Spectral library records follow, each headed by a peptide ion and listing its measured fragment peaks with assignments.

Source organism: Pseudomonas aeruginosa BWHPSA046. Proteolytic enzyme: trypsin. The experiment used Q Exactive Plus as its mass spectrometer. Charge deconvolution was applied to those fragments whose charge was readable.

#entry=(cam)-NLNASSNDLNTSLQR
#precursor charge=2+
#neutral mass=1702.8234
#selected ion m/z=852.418
m/z | height | annotation
127.050 | 19.0 | 
144.077 | 18.7 | a1
159.076 | 8.4 | AS internal
172.072 | 10.5 | b1
175.119 | 22.3 | y1
240.133 | 7.5 | 
242.114 | 7.6 | 
246.157 | 20.2 | 
257.161 | 76.7 | a2
285.155 | 35.1 | b2
301.116 | 6.7 | 
343.160 | 7.0 | NDL internal
357.188 | 6.5 | 
375.198 | 5.8 | 
382.176 | 11.0 | b3-NH3
399.198 | 13.2 | b3
470.237 | 18.3 | b4
503.296 | 9.3 | y4
560.279 | 40.0 | 
604.343 | 6.8 | y5
659.347 | 22.3 | 
718.384 | 14.9 | y6
775.809 | 5.6 | 
776.299 | 12.4 | 
784.810 | 24.8 | 
822.416 | 12.8 | 
831.467 | 17.9 | y7
843.443 | 7.8 | 
946.489 | 6.9 | y8
1007.484 | 17.1 | 
1060.535 | 20.2 | y9
1094.523 | 11.4 | 
1147.571 | 43.9 | y10
1234.604 | 71.6 | y11
1305.632 | 37.3 | y12
1402.649 | 7.9 | y13-NH3
1419.675 | 100.0 | y13
1543.747 | 7.5 | 
1577.609 | 8.7 | 
1658.882 | 43.1 | 
Confidence: very likely, 85%